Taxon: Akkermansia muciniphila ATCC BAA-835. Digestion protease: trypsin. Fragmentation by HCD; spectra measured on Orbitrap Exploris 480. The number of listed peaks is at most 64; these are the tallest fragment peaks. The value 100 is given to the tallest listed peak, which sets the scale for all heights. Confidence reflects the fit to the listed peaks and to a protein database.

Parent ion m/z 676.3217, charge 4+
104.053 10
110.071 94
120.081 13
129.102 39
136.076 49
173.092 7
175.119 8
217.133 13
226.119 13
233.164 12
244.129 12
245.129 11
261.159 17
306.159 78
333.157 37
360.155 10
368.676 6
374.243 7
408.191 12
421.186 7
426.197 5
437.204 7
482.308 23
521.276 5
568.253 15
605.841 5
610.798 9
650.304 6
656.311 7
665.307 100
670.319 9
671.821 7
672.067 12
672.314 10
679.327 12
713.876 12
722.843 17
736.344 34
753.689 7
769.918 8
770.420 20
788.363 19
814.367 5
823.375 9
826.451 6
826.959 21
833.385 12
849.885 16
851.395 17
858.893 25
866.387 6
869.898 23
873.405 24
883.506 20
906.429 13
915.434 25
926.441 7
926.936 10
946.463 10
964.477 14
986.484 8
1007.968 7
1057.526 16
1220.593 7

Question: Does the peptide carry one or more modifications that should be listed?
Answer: No, nothing to report.

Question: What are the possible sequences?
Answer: EADKPFYLYMSHYAIHAPFDMR (99%)

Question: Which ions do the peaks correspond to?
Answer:
* 104.053 = M immonium
* 110.071 = H immonium
* 120.081 = F immonium
* 136.076 = Y immonium
* 173.092 = a2
* 175.119 = y1
* 217.133 = int. PF-CO
* 244.129 = int. DK
* 245.129 = int. PF
* 306.159 = y2
* 333.157 = y5++
* 360.155 = int. PFD
* 368.676 = y6++
* 408.191 = int. PFY
* 421.186 = y3
* 426.197 = b7++
* 437.204 = y7++
* 521.276 = int. PFYL
* 568.253 = y4
* 610.798 = y10++
* 656.311 = b16+++
* 665.307 = y5
* 670.319 = b6-H2O
* 671.821 = parent-H2O++++
* 672.067 = parent-NH3++++
* 672.314 = y16+++
* 679.327 = y11++
* 722.843 = y12++
* 736.344 = y6
* 753.689 = y18+++
* 788.363 = y13++
* 814.367 = b13-H2O++
* 823.375 = b13++
* 833.385 = b7-H2O
* 849.885 = b14-H2O++
* 851.395 = b7
* 858.893 = b14++
* 869.898 = y14++
* 873.405 = y7
* 906.429 = b15-H2O++
* 915.434 = b15++
* 926.441 = y15++
* 926.936 = y15++ iso1
* 946.463 = b8-H2O
* 964.477 = b8
* 986.484 = y8
* 1007.968 = y16++
* 1057.526 = y9
* 1220.593 = y10

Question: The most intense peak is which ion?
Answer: You are looking at y5 at m/z 665.307, which corresponds to the last 5 residues (PFDMR), charge 1+.

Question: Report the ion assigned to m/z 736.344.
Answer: m/z 736.344 = y6; the last 6 residues (APFDMR), charge 1+.